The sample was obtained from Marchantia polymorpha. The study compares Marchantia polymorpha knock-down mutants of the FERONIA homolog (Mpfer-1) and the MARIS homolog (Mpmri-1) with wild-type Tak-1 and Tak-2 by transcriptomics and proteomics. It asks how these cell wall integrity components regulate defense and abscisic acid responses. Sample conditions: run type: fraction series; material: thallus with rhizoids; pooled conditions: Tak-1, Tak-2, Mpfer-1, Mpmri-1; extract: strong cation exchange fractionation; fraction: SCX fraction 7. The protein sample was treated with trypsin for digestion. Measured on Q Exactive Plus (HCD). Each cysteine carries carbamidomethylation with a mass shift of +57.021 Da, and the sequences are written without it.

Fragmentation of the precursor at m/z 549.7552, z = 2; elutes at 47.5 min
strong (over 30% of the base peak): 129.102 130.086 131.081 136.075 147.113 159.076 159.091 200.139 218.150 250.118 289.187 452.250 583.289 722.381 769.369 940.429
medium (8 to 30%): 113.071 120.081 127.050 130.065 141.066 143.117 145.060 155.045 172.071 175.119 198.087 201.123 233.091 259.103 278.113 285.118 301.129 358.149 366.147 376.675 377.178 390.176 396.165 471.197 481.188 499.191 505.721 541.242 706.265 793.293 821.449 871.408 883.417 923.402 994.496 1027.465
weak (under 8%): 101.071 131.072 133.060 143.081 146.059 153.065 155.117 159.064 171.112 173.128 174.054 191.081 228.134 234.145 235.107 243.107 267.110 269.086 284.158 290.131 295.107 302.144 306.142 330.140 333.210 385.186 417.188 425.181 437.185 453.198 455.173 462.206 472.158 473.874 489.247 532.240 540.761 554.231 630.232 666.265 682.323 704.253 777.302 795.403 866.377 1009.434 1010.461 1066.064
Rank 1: ASGNWMYAAK [99%]
Modified residues: none
Formula: C49H71N13O14S
Monoisotopic mass: 1097.4964 Da
Intensity explained: 69%
Backbone bonds with an ion: 9 of 9
Source protein: phosphoribosylformylglycinamidine synthase (AXG93_2015s1190, A0A176W4C9)
Organism: Marchantia polymorpha
Peak identities:
147.113 → y1
218.150 → y2
289.187 → y3
452.250 → y4
583.289 → y5
769.369 → y6
385.186 → y6^2
883.417 → y7
940.429 → y8
1027.465 → y9
159.076 → b2
330.140 → b4
129.102 → y1-H2O
130.086 → y1-NH3
200.139 → y2-H2O
201.123 → y2-NH3
376.675 → y6-NH3^2
866.377 → y7-NH3
923.402 → y8-NH3
462.206 → y8-NH3^2
505.721 → y9-NH3^2
141.066 → b2-H2O
198.087 → b3-H2O
499.191 → b5-NH3
630.232 → b6-NH3
793.293 → b7-NH3
131.081 → a2
302.144 → a4
541.242 → p-NH3^2
127.050 → internal-SG-H2O
143.081 → internal-AA
145.060 → internal-SG
172.071 → internal-GN
235.107 → internal-YA
259.103 → internal-SGN
301.129 → internal-NW
306.142 → internal-YAA
358.149 → internal-GNW
366.147 → internal-MYA
437.185 → internal-MYAA
481.188 → internal-WMY
136.075 → Imm-Y
159.091 → Imm-W
Apparently also in the isolation window: NYVFNQVSK [z=2] - y2 234.145, b2 278.113, y3 333.210, b3 377.178, y6 722.381, y7 821.449